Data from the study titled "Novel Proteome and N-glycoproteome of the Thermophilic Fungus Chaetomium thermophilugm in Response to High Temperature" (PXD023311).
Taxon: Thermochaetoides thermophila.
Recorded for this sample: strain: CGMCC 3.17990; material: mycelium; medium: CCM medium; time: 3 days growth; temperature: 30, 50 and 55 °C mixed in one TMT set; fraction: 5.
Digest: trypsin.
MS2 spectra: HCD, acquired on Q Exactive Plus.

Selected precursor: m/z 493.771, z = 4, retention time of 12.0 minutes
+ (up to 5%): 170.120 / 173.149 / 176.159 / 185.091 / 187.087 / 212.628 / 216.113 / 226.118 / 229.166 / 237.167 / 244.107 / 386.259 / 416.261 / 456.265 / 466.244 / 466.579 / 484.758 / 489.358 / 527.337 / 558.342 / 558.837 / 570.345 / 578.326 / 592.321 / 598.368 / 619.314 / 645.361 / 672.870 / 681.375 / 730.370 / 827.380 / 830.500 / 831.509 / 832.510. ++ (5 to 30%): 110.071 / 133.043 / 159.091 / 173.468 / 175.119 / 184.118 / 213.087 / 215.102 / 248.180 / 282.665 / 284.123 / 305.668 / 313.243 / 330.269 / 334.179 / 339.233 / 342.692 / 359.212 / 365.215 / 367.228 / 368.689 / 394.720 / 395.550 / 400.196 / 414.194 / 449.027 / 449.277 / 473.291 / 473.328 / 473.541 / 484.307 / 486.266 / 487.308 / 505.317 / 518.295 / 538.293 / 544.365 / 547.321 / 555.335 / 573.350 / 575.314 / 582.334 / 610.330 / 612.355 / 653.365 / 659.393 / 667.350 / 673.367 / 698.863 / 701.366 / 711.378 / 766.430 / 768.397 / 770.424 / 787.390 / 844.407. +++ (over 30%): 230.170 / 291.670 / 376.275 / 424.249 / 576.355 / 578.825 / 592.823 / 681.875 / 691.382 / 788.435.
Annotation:
230.170	intact tag
788.435	y5
576.355	y3
592.823	b6++
376.275	y1
681.875	y8++
691.382	y4
424.249	b2
159.091	imm. W
505.317	y2
334.179	b4++
573.350	y6++
667.350	b4
305.668	b3++
367.228	b1
395.550	b6+++
394.720	y5++
575.314	int(GC[+57.0215]K[+229.1629])
213.087	int(PD)
653.365	y7++
133.043	imm. C(cam)
610.330	b3
184.118	b1++
110.071	imm. H
414.194	b5++
518.295	int(C[+57.0215]K[+229.1629])
698.863	b8++
582.334	a3
339.233	a1
770.424	y5-H2O
673.367	y4-H2O
284.123	int(PDA)
487.308	y2-H2O
570.345	int(K[+229.1629]PD)
827.380	b5
185.091	int(PD-CO)
466.579	b8+++ isotope
466.244	b8+++
244.107	int(GW)
212.628	b2++
672.870	y8-H2O++
216.113	int(GW-CO)
592.321	b3-H2O
558.342	y3-H2O
730.370	int(C[+57.0215]K[+229.1629]PD)
Assignment: [+229.1629]-HGWGC[+57.0215]K[+229.1629]PDAEK[+229.1629]
Confidence in the match: confident, 99%
PTMs: a TMT 6/10/11-plex tag on the N-terminus, carbamidomethylation on C5, a TMT 6/10/11-plex tag on K6 and a TMT 6/10/11-plex tag on K11 | Elemental formula: C79[13C]12H141N20[15N]3O23S | Monoisotopic mass: 1971.0605 Da | Explained intensity: 65% | Cleavages seen: 10 of 10 | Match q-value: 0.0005 | Organism: Chaetomium thermophilum | Neutral mass: 1971.055 Da